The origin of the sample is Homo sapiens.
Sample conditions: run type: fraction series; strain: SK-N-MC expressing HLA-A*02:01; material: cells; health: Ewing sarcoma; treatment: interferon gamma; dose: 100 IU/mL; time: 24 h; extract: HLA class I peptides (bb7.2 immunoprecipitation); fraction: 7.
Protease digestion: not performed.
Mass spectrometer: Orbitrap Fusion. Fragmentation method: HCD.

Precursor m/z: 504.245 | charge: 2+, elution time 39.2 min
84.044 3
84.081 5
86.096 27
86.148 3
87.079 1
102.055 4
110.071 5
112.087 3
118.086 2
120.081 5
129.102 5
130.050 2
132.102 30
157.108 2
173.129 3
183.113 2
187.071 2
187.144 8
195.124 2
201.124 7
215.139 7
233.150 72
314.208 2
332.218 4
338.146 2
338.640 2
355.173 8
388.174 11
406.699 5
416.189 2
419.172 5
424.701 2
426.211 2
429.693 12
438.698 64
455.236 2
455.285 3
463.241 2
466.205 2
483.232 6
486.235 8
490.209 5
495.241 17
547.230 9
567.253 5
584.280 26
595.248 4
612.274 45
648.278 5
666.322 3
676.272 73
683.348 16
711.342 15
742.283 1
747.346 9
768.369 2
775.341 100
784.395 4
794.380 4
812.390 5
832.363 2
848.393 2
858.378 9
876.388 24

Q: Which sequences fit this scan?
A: RM(ox)DAGEVTL - 0.99

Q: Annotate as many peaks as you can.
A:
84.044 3 imm. E-18
84.081 5 ?
86.096 27 imm. L/I
86.148 3 ?
87.079 1 ?
102.055 4 imm. E
110.071 5 ?
112.087 3 imm. R-17
118.086 2 ?
120.081 5 ?
129.102 5 ?
130.050 2 ?
132.102 30 y(1)
157.108 2 ?
173.129 3 internal VT-28
183.113 2 internal VT-18
187.071 2 internal DA
187.144 8 ?
195.124 2 ?
201.124 7 internal VT
215.139 7 y(2)-18
233.150 72 y(2)
314.208 2 y(3)-18
332.218 4 y(3)
338.146 2 ?
338.640 2 b(6)(2+)
355.173 8 b(3)-64
388.174 11 b(7)(2+)
406.699 5 ?
416.189 2 ?
419.172 5 b(3)
424.701 2 ?
426.211 2 b(4)-64
429.693 12 b(8)-18(2+)
438.698 64 b(8)(2+)
455.236 2 ?
455.285 3 ?
463.241 2 ?
466.205 2 ?
483.232 6 b(5)-64
486.235 8 ?
490.209 5 b(4)
495.241 17 precursor-18(2+)
547.230 9 b(5)
567.253 5 ?
584.280 26 ?
595.248 4 ?
612.274 45 b(6)-64
648.278 5 a(6)
666.322 3 ?
676.272 73 b(6)
683.348 16 ?
711.342 15 b(7)-64
742.283 1 ?
747.346 9 a(7)
768.369 2 ?
775.341 100 b(7)
784.395 4 ?
794.380 4 ?
812.390 5 b(8)-64
832.363 2 ?
848.393 2 a(8)
858.378 9 b(8)-18
876.388 24 b(8)